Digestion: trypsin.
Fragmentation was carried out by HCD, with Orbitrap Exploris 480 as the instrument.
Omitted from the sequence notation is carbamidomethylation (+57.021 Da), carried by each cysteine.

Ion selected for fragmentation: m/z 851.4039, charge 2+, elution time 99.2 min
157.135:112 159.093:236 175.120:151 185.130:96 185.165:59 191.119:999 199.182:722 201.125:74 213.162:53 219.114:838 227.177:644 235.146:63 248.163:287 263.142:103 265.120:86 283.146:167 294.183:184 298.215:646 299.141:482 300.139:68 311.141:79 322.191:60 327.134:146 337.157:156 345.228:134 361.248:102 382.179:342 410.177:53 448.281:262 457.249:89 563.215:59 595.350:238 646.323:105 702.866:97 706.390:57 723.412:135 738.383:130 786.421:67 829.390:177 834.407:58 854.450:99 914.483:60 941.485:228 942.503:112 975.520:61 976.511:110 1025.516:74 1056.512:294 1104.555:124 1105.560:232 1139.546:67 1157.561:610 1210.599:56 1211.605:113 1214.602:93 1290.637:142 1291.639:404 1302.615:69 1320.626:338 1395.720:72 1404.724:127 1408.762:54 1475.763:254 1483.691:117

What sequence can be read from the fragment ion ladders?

The neutral mass of the precursor (m/z 851.4039, 2+) is 1700.793 Da.

y series, reading in from the C-terminus, initial value water plus a proton (19.018):
y2 248.163: +229.145 = tentatively K + T, order unknown
y3 361.248: +113.085 = L/I
y4 448.281: +87.033 = S
y5 595.350: +147.069 = F
y6 723.412: +128.062 = Q
y7 854.450: +131.038 = M
y8 941.485: +87.035 = S
y9 1056.512: +115.027 = D
y10 1157.561: +101.049 = T
y11 1320.626: +163.065 = Y
y12 1483.691: +163.065 = Y
Delta mass, final y ion to intact peptide (MH+): 218.11 = tentatively A + F, order unknown

Here is the b series, read from the N-terminus and starting from a proton (1.007):
b2 219.114: +218.107 = tentatively A + F, order unknown
b3 382.179: +163.065 = Y

The steps fix <218.107>YYTDSMQFSL<229.145>, where a mass stands for residues that they leave open. L is written for L/I.

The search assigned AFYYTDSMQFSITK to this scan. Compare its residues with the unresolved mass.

218.107 Da is AF, whose residues add up to 218.106.
229.145 Da is TK, whose residues add up to 229.143.
Peptide mass: 1700.776 Da (calculated).

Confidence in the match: near certain
Identified fragments:
191.119: a2
219.114: b2
1157.561: y10
299.141: int(YY-28)
382.179: b3
1320.626: y11
1056.512: y9
248.163: y2
448.281: y4
595.350: y5
941.485: y8
283.146: int(FY-28)
327.134: int(YY)
723.412: y6
1483.691: y12
361.248: y3
854.450: y7
265.120: int(YT)
311.141: int(FY)
201.125: int(SI)
1302.615: y11-18
1139.546: y10-18
706.390: y6-17